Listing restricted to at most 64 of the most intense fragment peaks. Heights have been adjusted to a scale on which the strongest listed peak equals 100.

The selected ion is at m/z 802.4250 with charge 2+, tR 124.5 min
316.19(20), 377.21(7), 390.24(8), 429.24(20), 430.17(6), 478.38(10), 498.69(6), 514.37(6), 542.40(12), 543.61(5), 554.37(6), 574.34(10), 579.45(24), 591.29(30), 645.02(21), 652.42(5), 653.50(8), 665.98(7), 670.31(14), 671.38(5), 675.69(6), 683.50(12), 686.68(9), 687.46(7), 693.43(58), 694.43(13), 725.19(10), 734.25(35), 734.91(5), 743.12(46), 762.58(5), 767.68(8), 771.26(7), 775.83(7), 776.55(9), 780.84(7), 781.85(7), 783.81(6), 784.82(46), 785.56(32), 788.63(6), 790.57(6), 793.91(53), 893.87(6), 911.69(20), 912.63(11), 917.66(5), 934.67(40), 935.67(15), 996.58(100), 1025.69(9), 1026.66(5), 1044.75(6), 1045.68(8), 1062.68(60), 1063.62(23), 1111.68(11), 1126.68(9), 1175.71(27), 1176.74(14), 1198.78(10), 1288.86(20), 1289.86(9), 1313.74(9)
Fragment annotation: 316.19 (b2), 377.21 (y3), 429.24 (b3), 430.17 (b3 isotope), 478.38 (y4), 514.37 (a4), 542.40 (b4), 579.45 (y5), 645.02 (y11^2+), 652.42 (b5-H2O), 653.50 (b5-NH3), 670.31 (b5), 671.38 (b5 isotope), 693.43 (y6), 694.43 (y6 isotope), 743.12 (b12^2+), 788.63 (y7-H2O), 793.91 (precursor-H2O^2+), 911.69 (b7), 912.63 (b7 isotope), 917.66 (y8-NH3), 934.67 (y8), 935.67 (y8 isotope), 1025.69 (b8), 1026.66 (b8 isotope), 1044.75 (y9-H2O), 1045.68 (y9-NH3), 1062.68 (y9), 1063.62 (y9 isotope), 1126.68 (b9), 1175.71 (y10), 1176.74 (y10 isotope), 1288.86 (y11), 1289.86 (y11 isotope)
First choice: WELLQQINTTTRT
Reliability: high
Modified residues: none | Cleavages seen: 9 of 12

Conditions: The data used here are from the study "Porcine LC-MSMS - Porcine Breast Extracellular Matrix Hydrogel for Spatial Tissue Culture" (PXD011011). The sample originates from Sus scrofa domesticus. Experimental condition: material: decellularized breast fatty tissue extracellular matrix. The protease here was trypsin. Acquisition was done on LTQ Orbitrap Elite. Low-resolution MS/MS; allow 0.5 m/z on fragment masses.